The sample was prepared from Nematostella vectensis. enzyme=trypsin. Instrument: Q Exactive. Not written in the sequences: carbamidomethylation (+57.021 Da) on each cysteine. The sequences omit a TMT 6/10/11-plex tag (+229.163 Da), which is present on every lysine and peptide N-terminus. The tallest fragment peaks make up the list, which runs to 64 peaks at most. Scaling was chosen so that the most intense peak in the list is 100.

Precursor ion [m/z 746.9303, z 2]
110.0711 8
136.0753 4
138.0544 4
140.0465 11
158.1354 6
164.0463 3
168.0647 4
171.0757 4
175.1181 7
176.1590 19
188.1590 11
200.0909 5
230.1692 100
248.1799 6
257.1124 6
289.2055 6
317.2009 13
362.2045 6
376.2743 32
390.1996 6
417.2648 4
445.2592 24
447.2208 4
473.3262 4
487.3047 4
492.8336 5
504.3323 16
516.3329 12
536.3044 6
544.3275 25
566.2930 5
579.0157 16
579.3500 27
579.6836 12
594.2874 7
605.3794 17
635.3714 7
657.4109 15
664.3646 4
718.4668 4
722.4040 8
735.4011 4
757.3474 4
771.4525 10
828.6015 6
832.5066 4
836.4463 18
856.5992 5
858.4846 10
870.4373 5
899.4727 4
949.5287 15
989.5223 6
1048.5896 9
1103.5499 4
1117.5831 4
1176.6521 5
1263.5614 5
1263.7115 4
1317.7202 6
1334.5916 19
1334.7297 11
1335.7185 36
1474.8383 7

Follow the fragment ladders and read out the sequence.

Precursor at m/z 746.9303 and 2+, hence neutral mass 1491.846 Da.

y ions read from the C-terminal end; the starting point is water plus a proton (19.018):
y1 376.2743: +357.2565 = K(+229.16)
y2 504.3323: +128.0580 = Q
y3 635.3714: +131.0391 = M
y4 722.4040: +87.0326 = S
y5 836.4463: +114.0423 = N
y6 949.5287: +113.0824 = L/I
y7 1048.5896: +99.0609 = V
y8 1176.6521: +128.0625 = Q
Step from the final y ion to the whole peptide (MH+): 316.20 = S with the terminal +229.16

Stepping through the b ions from the N-terminus, beginning from a proton (1.007):
b1 317.2009: +316.1936 = S with the terminal +229.16
b2 445.2592: +128.0583 = Q
b3 544.3275: +99.0683 = V
b4 657.4109: +113.0834 = L/I
b5 771.4525: +114.0416 = N
b6 858.4846: +87.0321 = S
b7 989.5223: +131.0377 = M
b8 1117.5831: +128.0608 = Q
Delta (MH+ - H2O - last b): 357.26 = K(+229.16)

The peptide SQVINSMQK is the match, with a theoretical mass of 1491.848 Da. These steps cannot tell L from I.

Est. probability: 0.99
Fragment matches:
230.17,whole tag
289.21,a1
317.20,b1
376.27,y1
417.26,a2
445.26,b2
487.30,y2-NH3
504.33,y2
516.33,a3
544.33,b3
635.37,y3
657.41,b4
722.40,y4
771.45,b5
836.45,y5
858.48,b6
949.53,y6
989.52,b7
1048.59,y7
1117.58,b8
1176.65,y8